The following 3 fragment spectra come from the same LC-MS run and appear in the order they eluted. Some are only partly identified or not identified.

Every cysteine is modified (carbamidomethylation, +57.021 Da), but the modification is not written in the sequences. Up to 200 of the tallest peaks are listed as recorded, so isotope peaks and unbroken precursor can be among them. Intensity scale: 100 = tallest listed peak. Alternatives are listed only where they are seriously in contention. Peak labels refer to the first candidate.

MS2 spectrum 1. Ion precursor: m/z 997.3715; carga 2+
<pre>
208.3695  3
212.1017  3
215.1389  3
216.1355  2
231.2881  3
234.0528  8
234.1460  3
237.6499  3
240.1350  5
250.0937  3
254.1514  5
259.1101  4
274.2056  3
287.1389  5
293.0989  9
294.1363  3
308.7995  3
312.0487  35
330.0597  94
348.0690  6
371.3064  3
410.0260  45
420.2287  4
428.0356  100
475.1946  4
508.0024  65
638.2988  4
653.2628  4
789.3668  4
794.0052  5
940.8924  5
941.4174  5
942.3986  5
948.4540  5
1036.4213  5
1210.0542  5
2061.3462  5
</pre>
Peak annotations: no assignments
Rank 1: no confident match

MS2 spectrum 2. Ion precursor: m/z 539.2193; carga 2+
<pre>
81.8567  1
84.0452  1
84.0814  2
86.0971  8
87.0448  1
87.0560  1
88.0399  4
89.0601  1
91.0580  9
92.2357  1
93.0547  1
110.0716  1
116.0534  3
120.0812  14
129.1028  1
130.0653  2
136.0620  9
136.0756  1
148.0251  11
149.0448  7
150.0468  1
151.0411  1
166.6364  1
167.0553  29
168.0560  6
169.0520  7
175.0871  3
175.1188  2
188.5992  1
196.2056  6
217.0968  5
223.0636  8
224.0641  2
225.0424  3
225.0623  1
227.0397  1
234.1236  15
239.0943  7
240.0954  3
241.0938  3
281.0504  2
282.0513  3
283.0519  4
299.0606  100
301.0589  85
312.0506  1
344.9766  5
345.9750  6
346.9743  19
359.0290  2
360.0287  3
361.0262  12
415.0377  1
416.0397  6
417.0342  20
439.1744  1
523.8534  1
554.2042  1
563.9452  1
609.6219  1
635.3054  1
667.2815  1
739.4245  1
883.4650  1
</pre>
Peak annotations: no assignments
Rank 1: none found

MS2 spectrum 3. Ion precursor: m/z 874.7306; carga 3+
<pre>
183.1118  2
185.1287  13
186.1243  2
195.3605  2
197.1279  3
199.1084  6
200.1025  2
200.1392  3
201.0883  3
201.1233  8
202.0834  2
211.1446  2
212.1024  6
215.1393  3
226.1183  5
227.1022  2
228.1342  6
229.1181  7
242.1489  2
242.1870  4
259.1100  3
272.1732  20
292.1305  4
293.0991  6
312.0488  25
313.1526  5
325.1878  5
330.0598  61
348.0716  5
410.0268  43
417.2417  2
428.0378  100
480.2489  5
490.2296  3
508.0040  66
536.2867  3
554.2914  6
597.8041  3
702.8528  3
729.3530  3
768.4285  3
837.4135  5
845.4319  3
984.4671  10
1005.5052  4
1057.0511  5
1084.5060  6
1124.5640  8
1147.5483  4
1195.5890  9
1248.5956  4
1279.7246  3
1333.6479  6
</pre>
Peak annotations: no assignments
Rank 1: not identified

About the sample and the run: The proteins underwent trypsin digestion.